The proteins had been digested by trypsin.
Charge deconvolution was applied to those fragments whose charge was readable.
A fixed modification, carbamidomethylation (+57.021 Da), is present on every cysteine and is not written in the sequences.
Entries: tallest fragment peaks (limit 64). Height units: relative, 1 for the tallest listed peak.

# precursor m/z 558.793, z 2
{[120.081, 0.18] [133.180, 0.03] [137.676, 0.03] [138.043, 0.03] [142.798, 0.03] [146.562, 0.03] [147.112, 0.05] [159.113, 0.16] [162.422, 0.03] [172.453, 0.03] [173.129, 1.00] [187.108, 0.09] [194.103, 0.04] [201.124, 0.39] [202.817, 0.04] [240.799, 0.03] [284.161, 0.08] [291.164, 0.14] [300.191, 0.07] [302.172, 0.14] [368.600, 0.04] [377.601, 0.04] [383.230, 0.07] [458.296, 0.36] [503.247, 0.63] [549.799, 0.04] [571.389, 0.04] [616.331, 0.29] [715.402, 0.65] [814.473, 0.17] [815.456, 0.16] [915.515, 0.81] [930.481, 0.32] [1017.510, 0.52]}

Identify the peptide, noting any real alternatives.
- VSDDELPTIK	very high

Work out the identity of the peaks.
  147.112 y1
  159.113 a2
  187.108 b2
  458.296 y4
  571.389 y5
  815.456 y7
  930.481 y8
  1017.510 y9

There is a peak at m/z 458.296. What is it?
The peak at m/z 458.296 comes from y4, that is, the last 4 residues (PTIK), charge 1+.